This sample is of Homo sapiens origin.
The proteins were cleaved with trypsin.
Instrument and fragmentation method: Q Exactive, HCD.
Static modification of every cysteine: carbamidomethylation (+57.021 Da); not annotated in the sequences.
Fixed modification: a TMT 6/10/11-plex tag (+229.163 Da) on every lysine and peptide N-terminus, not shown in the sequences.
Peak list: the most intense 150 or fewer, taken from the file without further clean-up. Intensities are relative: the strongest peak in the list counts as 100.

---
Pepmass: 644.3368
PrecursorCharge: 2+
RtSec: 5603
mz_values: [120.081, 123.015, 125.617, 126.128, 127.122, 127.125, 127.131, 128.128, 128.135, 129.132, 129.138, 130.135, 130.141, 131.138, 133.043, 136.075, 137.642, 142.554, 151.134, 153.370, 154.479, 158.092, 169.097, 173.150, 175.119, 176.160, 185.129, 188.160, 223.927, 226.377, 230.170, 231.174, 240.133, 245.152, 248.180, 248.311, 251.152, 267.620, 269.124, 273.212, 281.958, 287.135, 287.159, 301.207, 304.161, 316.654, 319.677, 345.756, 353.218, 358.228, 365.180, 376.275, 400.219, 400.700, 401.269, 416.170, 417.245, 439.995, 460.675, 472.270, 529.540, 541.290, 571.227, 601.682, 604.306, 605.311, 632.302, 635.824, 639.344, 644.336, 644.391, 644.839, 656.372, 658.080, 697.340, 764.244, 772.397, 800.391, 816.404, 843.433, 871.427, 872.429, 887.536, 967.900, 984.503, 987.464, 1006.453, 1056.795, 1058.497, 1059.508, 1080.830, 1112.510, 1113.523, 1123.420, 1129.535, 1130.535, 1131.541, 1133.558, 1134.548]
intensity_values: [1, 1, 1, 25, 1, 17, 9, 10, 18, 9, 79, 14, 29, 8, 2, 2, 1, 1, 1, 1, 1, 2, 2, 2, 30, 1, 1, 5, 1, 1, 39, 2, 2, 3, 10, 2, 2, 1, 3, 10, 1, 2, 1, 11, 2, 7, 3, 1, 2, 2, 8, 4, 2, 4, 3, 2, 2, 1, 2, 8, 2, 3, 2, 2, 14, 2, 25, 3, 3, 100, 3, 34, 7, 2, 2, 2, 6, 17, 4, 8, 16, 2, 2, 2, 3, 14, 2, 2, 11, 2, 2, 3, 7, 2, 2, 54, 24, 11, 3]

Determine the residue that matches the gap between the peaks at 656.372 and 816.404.
Peak-to-peak difference 160.032; matches cysteine (C) with carbamidomethylation, residue mass 160.031.

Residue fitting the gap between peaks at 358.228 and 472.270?
A residue mass of 114.043, that of asparagine (N), matches the observed gap of 114.042.

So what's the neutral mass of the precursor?
From (m/z − 1.00728) × 2 we get 1286.659 Da.

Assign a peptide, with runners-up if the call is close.
AGNCPAALER
Reliability: 0.99
Competing matches: none

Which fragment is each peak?
126.128,tag reporter
127.122,tag reporter
127.125,tag reporter
127.131,tag reporter
128.128,tag reporter
128.135,tag reporter
129.132,tag reporter
129.138,tag reporter
130.135,tag reporter
130.141,tag reporter
131.138,tag reporter
133.043,immonium C(cam)
158.092,y1-NH3+
175.119,y1+
230.170,whole tag
231.174,whole tag iso1
240.133,internal-PAA
273.212,a1+
287.135,y2-NH3+
301.207,b1+
304.161,y2+
353.218,internal-PAAL
358.228,b2+
400.219,y3-NH3+
417.245,y3+
472.270,b3+
604.306,a4+
605.311,a4+ iso1
632.302,b4+
635.824,p-NH3++
639.344,y6-NH3+
644.336,p++
644.839,p++ iso1
656.372,y6+
772.397,a6+
800.391,b6+
816.404,y7+
843.433,a7+
871.427,b7+
872.429,b7+ iso1
984.503,b8+
987.464,y9+